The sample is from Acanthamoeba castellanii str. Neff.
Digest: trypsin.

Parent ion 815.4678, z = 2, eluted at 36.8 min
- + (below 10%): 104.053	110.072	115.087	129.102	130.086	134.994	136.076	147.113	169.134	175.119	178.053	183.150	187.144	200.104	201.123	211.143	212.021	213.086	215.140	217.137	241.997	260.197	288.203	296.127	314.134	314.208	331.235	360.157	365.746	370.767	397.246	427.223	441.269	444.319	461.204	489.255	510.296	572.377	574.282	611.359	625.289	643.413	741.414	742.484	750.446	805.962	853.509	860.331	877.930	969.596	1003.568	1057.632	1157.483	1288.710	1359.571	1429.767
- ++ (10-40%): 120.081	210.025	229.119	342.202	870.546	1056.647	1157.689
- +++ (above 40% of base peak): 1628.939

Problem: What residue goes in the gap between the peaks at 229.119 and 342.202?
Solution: The difference is 113.083, which corresponds to leucine or isoleucine (L/I), residue mass 113.084.

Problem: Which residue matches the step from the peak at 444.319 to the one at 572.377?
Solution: A residue mass of 128.059, that of glutamine (Q), matches the observed gap of 128.058.

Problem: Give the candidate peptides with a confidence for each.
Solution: IDLMTSVQVAQLALK - firm, 99%

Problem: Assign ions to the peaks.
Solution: y(1)+ at 147.113, y(2)+ at 260.197, y(3)+ at 331.235, y(4)+ at 444.319, y(5)+ at 572.377, y(6)+ at 643.413, y(7)+ at 742.484, y(8)+ at 870.546, y(10)+ at 1056.647, y(11)+ at 1157.689, b(2)+ at 229.119, b(3)+ at 342.202, y(1)-H2O+ at 129.102, y(1)-NH3+ at 130.086, y(8)-NH3+ at 853.509, a(2)+ at 201.123, a(3)+ at 314.208, internal AQ at 200.104, internal DLM at 360.157, internal DLMT at 461.204, imm. M at 104.053